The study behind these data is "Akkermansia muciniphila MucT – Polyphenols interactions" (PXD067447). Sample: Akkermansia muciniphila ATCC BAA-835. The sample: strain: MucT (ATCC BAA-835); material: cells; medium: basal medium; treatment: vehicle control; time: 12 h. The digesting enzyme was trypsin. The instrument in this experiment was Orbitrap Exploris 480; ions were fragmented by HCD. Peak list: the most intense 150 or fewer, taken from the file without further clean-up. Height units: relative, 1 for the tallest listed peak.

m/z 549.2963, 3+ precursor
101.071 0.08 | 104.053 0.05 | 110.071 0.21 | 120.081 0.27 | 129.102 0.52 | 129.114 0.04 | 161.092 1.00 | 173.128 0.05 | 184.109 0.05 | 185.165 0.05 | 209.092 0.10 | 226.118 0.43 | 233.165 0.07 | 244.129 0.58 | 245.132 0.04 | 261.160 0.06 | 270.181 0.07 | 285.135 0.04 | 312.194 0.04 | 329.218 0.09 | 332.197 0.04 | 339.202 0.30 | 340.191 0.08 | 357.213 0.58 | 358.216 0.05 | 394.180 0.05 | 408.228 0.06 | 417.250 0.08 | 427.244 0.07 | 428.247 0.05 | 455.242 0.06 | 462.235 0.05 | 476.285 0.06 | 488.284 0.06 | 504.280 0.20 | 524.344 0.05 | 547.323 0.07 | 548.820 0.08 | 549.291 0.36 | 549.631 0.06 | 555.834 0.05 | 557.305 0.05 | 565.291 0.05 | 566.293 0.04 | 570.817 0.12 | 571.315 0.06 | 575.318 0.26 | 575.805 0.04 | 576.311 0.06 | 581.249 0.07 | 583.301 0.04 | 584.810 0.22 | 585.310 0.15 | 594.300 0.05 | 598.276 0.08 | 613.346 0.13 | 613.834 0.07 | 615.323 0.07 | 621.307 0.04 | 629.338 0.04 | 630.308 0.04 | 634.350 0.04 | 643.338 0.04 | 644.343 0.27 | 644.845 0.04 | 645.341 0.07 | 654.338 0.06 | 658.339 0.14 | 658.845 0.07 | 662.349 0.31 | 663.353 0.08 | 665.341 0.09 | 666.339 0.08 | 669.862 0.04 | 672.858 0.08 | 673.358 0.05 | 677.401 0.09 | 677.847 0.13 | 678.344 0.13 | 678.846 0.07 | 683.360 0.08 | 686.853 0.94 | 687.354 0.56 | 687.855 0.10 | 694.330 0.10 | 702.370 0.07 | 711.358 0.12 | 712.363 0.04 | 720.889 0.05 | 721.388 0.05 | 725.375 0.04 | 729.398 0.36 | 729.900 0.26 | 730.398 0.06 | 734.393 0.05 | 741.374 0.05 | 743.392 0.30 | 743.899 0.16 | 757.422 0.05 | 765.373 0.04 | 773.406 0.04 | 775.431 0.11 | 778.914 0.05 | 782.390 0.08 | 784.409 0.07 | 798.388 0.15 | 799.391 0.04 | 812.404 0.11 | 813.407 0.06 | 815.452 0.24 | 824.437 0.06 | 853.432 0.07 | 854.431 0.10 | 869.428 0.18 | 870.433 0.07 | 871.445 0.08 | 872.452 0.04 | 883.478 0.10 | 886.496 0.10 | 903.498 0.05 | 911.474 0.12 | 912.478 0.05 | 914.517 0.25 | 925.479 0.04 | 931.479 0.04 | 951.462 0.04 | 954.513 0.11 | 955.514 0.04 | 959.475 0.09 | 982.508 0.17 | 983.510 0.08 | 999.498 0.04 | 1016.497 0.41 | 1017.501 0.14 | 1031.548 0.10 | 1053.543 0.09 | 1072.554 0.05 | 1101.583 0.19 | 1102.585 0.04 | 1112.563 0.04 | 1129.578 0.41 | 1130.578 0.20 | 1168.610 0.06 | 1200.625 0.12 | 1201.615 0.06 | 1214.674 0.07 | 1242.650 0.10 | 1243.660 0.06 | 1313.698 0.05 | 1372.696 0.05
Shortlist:
* DKIFASIQQHFGIAA [0.99]
Modifications: none; Formula: C76H116N20O21; Backbone bonds with an ion: 13 of 14; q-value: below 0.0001; Protein match: Uncharacterized protein (Amuc_1188, B2URC8); Species: Akkermansia muciniphila; Measured neutral mass: 1644.867 Da
Assignments: 101.07 Imm-Q, 110.07 Imm-H, 120.08 Imm-F, 161.09 y2, 226.12 b2-H2O, 233.17 int(IF-CO), 244.13 b2, 245.13 b2 iso1, 261.16 int(IF), 285.14 int(HF), 329.22 a3, 332.20 int(IFA), 339.20 b3-H2O, 357.21 b3, 358.22 b3 iso1, 394.18 int(QQH), 455.24 int(HFGI), 476.29 a4, 504.28 b4, 547.32 a5, 549.29 prec+++, 549.63 prec+++ iso1, 557.31 b5-H2O, 575.32 b5, 575.81 b10-H2O++, 584.81 b10++, 585.31 b10++ iso1, 615.32 y6, 644.34 b6-H2O, 645.34 b6-H2O iso1, 658.34 b11++, 658.85 b11++ iso1, 662.35 b6, 663.35 b6 iso1, 677.85 b12-H2O++, 678.34 b12-H2O++ iso1, 678.85 b12-H2O++ iso2, 686.85 b12++, 687.35 b12++ iso1, 687.86 b12++ iso2, 734.39 b13-H2O++, 757.42 b7-H2O, 775.43 b7, 778.91 b14++, 871.45 y8, 872.45 y8 iso1, 903.50 b8, 1031.55 b9, 1053.54 y10-H2O, 1168.61 b10, 1372.70 b12